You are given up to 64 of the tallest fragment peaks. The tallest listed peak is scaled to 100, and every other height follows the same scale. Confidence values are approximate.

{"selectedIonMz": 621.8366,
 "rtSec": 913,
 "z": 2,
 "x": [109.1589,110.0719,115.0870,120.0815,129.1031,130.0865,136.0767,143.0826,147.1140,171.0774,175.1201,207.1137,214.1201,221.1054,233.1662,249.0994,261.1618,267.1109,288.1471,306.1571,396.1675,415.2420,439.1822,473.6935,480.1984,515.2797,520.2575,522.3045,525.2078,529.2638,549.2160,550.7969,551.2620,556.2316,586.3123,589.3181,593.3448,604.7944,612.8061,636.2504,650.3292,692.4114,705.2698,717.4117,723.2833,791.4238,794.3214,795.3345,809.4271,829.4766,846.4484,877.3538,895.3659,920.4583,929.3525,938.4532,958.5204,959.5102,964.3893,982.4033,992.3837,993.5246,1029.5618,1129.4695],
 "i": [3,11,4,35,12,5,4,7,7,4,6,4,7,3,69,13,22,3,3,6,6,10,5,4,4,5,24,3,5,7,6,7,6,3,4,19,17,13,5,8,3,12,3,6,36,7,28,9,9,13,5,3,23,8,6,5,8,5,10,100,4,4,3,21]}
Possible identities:
  AAAAEHVAVTFR, firm, 99%
Modified residues: none | Elemental formula: C55H87N17O16 | Monoisotopic mass: 1241.6517 Da | Error: +5.6 ppm | Intensity explained: 23% | Observed mass: 1241.659 Da | Order not fixed by the main ion series: V9-F11
Explained peaks: [(110.0719, "imm H"), (115.0870, "a2"), (120.0815, "imm F"), (143.0826, "b2"), (175.1201, "y1"), (214.1201, "b3"), (415.2420, "y7++"), (515.2797, "y9++"), (522.3045, "y4"), (550.7969, "y10++"), (551.2620, "b6"), (586.3123, "y11++"), (593.3448, "y5"), (650.3292, "b7"), (692.4114, "y6"), (829.4766, "y7"), (958.5204, "y8"), (1029.5618, "y9")]

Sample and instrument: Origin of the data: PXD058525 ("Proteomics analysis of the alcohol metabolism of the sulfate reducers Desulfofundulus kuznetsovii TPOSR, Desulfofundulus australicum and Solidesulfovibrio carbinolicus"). Recorded for this sample: material: cells; genotype: wild type; treatment: electron donor: ethanol; dose: 20 mM; medium: sulfate basal medium with cobalt and vitamin B12; time: mid-exponential phase. Enzyme: trypsin. Acquisition: HCD on Orbitrap Exploris 480.